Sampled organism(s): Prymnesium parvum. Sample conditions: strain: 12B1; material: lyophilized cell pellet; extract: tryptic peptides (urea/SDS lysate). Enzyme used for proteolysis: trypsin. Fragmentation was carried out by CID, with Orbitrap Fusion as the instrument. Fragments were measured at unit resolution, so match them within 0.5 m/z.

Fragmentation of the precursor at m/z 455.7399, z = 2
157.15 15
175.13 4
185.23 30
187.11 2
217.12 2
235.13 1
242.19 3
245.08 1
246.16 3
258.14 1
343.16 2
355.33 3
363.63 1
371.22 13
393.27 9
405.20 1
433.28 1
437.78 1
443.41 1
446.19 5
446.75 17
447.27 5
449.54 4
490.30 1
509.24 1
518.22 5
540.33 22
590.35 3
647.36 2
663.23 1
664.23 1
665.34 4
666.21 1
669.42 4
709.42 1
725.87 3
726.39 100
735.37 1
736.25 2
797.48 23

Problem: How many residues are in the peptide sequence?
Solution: Length: 8 residues.

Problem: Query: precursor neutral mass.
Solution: A neutral mass of 909.465 Da follows from (m/z − 1.00728) × 2.

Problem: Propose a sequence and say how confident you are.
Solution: IAGEFFAR [very high, 99%]

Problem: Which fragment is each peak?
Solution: 175.13 -> y1 +R, 246.16 -> y2 +A, 393.27 -> y3 +F, 540.33 -> y4 +F, 669.42 -> y5 +E, 726.39 -> y6 +G, 797.48 -> y7 +A, 185.23 -> b2 +IA, 242.19 -> b3 +G, 371.22 -> b4 +E, 518.22 -> b5 +F, 665.34 -> b6 +F, 647.36 -> b6-H2O, 343.16 -> a4, 157.15 -> a2 or y1-H2O, 446.75 -> precursor-H2O²⁺, 666.21 -> b6 iso1

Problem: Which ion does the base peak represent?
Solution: m/z 726.39 is labelled y6, which refers to the last 6 residues (GEFFAR), charge 1+.